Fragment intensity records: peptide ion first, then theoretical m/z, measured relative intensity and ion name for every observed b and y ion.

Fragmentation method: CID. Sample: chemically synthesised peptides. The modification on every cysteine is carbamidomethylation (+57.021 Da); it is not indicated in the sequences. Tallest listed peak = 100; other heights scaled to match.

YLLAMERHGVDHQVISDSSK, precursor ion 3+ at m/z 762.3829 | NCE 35
234.145	1	y2
262.122	1	y5++
277.155	8	b2
321.177	25	y3
368.198	1	y7++
390.239	8	b3
432.227	3	y8++
436.204	4	y4
439.234	2	b7++
461.276	4	b4
500.757	27	y9++
507.763	6	b8++
523.236	15	y5
536.274	19	b9++
558.270	4	y10++
592.316	5	b5
607.804	5	y11++
636.315	28	y12++
636.320	28	y6
643.322	61	b11++
704.844	8	y13++
711.851	23	b12++
721.359	11	b6
735.388	40	y7
775.880	32	b13++
782.895	22	y14++
825.414	33	b14++
847.416	19	y15++
863.447	13	y8
877.460	11	b7
925.473	4	b16++
982.986	83	b17++
1000.506	50	y9
1004.997	100	y18++
1014.519	9	b8
1026.502	6	b18++
1061.539	19	y19++
1070.018	6	b19++
1071.540	3	b9
1115.533	11	y10
1170.609	4	b10
1214.601	3	y11
1271.623	1	y12
1285.636	20	b11
1408.682	1	y13
1422.695	3	b12

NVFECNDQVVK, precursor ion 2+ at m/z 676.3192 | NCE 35
214.119	9	b2
246.181	6	y2
345.250	5	y3
361.187	16	b3
431.708	1	y7++
473.308	7	y4
490.230	8	b4
496.229	1	y8++
569.763	83	y9++
588.335	5	y5
619.298	6	y10++
650.260	5	b5
702.378	9	y6
764.303	1	b6
862.409	35	y7
879.330	4	b7
991.451	42	y8
1007.389	4	b8
1106.457	10	b9
1138.520	100	y9
1205.526	20	b10

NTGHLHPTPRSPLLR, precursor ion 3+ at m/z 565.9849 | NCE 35
175.119	3	y1
201.147	2	y3++
216.098	6	b2
262.135	1	b5++
273.119	2	b3
288.203	1	y2
293.190	1	y5++
371.240	4	y6++
379.191	1	b7++
401.287	1	y3
410.178	10	b4
429.714	3	b8++
470.290	7	y8++
478.241	9	b9++
518.817	60	y9++
523.262	26	b5
556.291	16	b10++
585.372	4	y5
587.346	100	y10++
599.807	2	b11++
643.888	50	y11++
648.334	2	b12++
660.321	18	b6
712.418	44	y12++
740.928	80	y13++
741.473	80	y6
757.374	3	b7
761.418	14	b14++
791.452	5	y14++
838.526	1	y7
858.422	2	b8
939.573	1	y8
955.474	1	b9
1036.626	1	y9

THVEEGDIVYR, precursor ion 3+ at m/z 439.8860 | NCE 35
175.119	38	y1
219.129	12	y3++
234.116	1	b4++
239.114	2	b2
275.671	52	y4++
298.637	4	b5++
327.148	10	b6++
333.184	7	y5++
338.182	100	y2
361.695	12	y6++
384.662	43	b7++
426.217	10	y7++
437.251	4	y3
467.225	21	b4
490.738	94	y8++
540.272	3	y9++
550.335	26	y4
572.269	7	b10++
596.267	8	b5
608.801	2	y10++
653.289	11	b6
665.362	4	y5
722.383	1	y6
768.316	78	b7
881.400	20	b8
980.468	1	y8

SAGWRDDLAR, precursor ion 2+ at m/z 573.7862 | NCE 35
175.119	12	y1
216.098	3	b3
246.156	5	y2
279.643	1	b5++
295.151	1	y5++
337.156	1	b6++
359.240	72	y3
373.201	1	y6++
394.670	1	b7++
402.177	2	b4
451.212	1	b8++
466.241	3	y7++
474.267	33	y4
486.730	3	b9++
494.752	9	y8++
530.270	6	y9++
558.278	14	b5
589.294	13	y5
673.305	32	b6
745.395	2	y6
788.332	100	b7
901.416	13	b8
931.474	1	y7
972.453	32	b9
988.496	1	y8
1059.533	1	y9

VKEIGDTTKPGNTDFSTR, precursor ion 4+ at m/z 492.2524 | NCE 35
175.119	1	y1
179.110	1	b3++
182.103	1	y3++
228.171	2	b2
255.637	10	y4++
264.163	1	b5++
276.167	5	y2
313.151	2	y5++
321.676	4	b6++
357.201	2	b10+++
357.213	2	b3
363.199	30	y3
372.200	6	b7++
376.208	1	b11+++
408.539	2	y11+++
414.223	3	b12+++
420.696	1	y7++
422.724	4	b8++
442.221	9	y12+++
447.905	7	b13+++
449.207	1	y8++
470.297	6	b4
480.564	100	y13+++
486.247	4	b14+++
497.733	1	y9++
499.571	1	y14+++
510.267	57	y4
527.319	3	b5
535.270	6	b15+++
535.298	6	b10++
537.265	1	y15+++
561.781	1	y10++
563.809	2	b11++
564.281	3	b16+++
580.280	2	y16+++
612.304	6	y11++
620.830	17	b12++
622.978	3	y17+++
625.294	10	y5
642.346	5	b6
662.828	4	y12++
671.354	9	b13++
720.342	15	y13++
726.342	1	y6
728.868	40	b14++
743.393	2	b7
748.852	1	y14++
802.402	1	b15++
805.394	1	y15++
840.385	1	y7
844.441	2	b8
972.536	1	b9
994.459	1	y9

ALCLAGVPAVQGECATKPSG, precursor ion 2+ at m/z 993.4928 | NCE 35
345.159	3	b3
388.219	2	y4
458.243	1	b4
489.267	1	y5
529.280	3	b5
560.304	1	y6
586.302	4	b6
685.370	37	b7
720.334	2	y7
729.356	1	y15++
764.875	2	y16++
821.417	1	y17++
849.377	1	y8
853.460	4	b9
901.432	6	y18++
906.399	5	y9
952.528	5	b10
955.977	2	b19++
1034.457	5	y10
1080.587	2	b11
1133.526	3	y11
1137.609	1	b12
1204.563	1	y12
1266.651	1	b13
1301.615	100	y13
1400.684	4	y14
1426.682	1	b14
1457.705	15	y15
1497.719	2	b15
1528.742	4	y16
1598.766	4	b16
1641.827	1	y17
1726.861	9	b17